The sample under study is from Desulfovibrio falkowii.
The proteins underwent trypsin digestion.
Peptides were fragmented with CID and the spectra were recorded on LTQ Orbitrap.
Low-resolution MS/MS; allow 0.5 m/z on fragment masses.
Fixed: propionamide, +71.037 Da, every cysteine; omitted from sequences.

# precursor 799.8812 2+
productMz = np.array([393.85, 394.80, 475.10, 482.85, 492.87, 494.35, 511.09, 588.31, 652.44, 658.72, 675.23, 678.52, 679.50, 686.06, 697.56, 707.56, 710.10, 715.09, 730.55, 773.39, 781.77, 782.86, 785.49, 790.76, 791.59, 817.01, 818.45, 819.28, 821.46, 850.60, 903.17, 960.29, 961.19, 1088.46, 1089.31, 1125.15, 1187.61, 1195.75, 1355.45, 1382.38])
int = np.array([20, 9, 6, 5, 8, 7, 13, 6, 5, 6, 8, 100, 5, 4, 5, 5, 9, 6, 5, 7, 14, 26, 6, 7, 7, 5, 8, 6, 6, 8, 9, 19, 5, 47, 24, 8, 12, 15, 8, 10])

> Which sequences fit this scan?
ENPAVQGNNEAAWAK
Probability: 99%

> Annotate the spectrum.
393.85	b4-H2O
475.10	y4
511.09	b5
675.23	y6
678.52	y13²⁺
790.76	prec-H2O²⁺
903.17	y8
960.29	y9
961.19	y9+i
1088.46	y10
1089.31	y10+i
1187.61	y11
1355.45	y13

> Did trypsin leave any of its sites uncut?
No missed cleavages.

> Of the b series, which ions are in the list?
b5.

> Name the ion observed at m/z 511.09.
The ion at m/z 511.09 is b5, corresponding to the first 5 residues (ENPAV), charge 1+.